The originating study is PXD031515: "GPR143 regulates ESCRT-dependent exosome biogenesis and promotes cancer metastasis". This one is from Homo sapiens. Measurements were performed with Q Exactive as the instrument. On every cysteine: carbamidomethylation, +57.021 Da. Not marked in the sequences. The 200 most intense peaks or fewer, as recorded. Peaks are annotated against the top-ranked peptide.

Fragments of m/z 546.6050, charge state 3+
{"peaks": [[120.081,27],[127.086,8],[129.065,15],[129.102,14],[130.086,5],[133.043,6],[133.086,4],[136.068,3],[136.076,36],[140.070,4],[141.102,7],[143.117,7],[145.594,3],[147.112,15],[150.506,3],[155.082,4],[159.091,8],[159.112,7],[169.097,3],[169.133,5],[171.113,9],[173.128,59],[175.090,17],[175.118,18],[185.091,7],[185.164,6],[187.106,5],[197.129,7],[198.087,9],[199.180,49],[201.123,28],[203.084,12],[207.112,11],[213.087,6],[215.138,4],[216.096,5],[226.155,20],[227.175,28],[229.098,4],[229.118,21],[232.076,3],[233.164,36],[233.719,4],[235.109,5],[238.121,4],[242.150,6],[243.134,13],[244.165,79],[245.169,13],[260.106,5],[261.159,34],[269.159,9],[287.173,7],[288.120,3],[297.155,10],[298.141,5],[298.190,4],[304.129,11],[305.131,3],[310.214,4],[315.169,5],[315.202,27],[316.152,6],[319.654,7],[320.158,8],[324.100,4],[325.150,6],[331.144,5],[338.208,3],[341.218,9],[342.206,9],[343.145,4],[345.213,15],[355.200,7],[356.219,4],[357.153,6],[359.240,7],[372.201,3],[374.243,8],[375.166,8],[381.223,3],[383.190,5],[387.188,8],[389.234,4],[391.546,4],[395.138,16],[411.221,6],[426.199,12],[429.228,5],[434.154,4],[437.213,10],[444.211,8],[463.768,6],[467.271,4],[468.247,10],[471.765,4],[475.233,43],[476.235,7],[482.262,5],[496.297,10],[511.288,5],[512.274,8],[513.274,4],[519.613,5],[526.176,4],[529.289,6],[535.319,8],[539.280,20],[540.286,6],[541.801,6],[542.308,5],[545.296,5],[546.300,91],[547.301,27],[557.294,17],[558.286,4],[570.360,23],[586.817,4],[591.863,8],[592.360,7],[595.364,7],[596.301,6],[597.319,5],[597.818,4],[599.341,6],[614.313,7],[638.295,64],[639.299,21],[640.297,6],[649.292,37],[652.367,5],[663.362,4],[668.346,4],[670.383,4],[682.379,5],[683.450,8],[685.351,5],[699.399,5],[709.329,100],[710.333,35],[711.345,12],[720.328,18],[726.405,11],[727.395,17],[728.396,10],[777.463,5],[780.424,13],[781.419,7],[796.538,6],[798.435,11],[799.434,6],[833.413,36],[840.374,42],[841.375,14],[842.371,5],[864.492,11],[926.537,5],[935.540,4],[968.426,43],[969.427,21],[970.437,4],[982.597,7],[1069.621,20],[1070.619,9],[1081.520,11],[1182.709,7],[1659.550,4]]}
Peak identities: 147.112: y_1, 244.165: y_2, 315.202: y_3, 475.233: y_4, 238.121: y_4 2+, 638.295: y_5, 319.654: y_5 2+, 709.329: y_6, 840.374: y_7, 968.426: y_9, 1081.520: y_10, 129.065: b_2, 216.096: b_3, 315.169: b_4, 444.211: b_5, 557.294: b_6, 670.383: b_7, 727.395: b_8, 798.435: b_9, 129.102: y_1-H2O, 130.086: y_1-NH3, 226.155: y_2-H2O, 198.087: b_3-H2O, 297.155: b_4-H2O, 426.199: b_5-H2O, 539.280: b_6-H2O, 652.367: b_7-H2O, 780.424: b_9-H2O, 287.173: a_4, 529.289: a_6, 699.399: a_8, 242.150: internal LGA, 260.106: internal GAM, 298.141: internal SVE-H2O, 316.152: internal SVE, 331.144: internal GAMA, 338.208: internal ELL-H2O, 342.206: internal VEL, 356.219: internal ELL, 395.138: internal AYC, 429.228: internal SVEL, 526.176: internal MAYC, 133.043: imm(C(cam)), 136.076: imm(Y), 245.169: y_2 M+1, 476.235: y_4 M+1, 540.286: b_6-H2O M+1, 639.299: y_5 M+1, 640.297: y_5 M+2, 710.333: y_6 M+1, 711.345: y_6 M+2, 728.396: b_8 M+1, 781.419: b_9-H2O M+1, 799.434: b_9 M+1, 841.375: y_7 M+1, 842.371: y_7 M+2, 969.427: y_9 M+1, 970.437: y_9 M+2
Interpretation: AGSVELLGAMAYCAPK (99%)
Chemical formula: C71H116N18O22S2 | Calculated mass: 1636.7953 Da | Intensity explained: 45% | From protein: Stalled ribosome sensor GCN1 (GCN1, Q92616) | Residues: 1515-1530 | Precursor neutral mass: 1636.793 Da | Residues whose order the peaks leave open: A1-G2